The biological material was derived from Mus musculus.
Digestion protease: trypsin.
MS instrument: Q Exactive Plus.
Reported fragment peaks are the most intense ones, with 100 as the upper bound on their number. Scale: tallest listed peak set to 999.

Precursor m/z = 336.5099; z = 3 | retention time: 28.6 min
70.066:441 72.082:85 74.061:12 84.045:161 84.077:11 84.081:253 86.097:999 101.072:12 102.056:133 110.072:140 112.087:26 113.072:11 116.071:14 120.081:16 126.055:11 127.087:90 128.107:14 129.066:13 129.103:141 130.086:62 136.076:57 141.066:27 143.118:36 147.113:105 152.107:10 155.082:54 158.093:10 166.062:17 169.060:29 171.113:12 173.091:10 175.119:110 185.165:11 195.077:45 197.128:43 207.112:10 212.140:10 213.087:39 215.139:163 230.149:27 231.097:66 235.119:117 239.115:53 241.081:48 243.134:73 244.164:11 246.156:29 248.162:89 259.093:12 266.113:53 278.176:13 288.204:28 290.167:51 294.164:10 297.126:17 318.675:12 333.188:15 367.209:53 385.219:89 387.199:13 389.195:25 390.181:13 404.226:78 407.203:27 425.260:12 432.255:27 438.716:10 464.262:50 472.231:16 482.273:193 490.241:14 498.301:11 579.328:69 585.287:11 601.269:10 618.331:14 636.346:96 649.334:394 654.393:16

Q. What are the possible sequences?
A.
1. LEEGPPHTK (0.99)

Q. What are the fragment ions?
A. {"imm. P": 70.066, "y1++": 74.061, "imm. E-H2O": 84.045, "imm. K-NH3": 84.081, "imm. L/I": 86.097, "imm. E": 102.056, "imm. H": 110.072, "y2-NH3++": 116.071, "internal GP-CO": 127.087, "y1-H2O": 129.103, "y1-NH3": 130.086, "y1": 147.113, "internal GP": 155.082, "a2": 215.139, "y2-H2O": 230.149, "internal EE-CO": 231.097, "internal PH": 235.119, "internal HT": 239.115, "internal EE-H2O": 241.081, "b2": 243.134, "y2": 248.162, "internal EE": 259.093, "y5++": 290.167, "y6++": 318.675, "y3-H2O": 367.209, "y3": 385.219, "internal GPPH": 389.195, "y8-H2O++": 438.716, "y4-H2O": 464.262, "y4": 482.273, "y5": 579.328, "y6-H2O": 618.331, "y6": 636.346}

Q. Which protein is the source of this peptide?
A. Solute carrier family 12 member 6 (Slc12a6, Q924N4), residues 745 to 753; it is shared, with other genes numbering 4.

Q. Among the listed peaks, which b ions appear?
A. b2.

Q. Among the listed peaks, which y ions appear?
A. y1, y2, y3, y4, y5 and y6.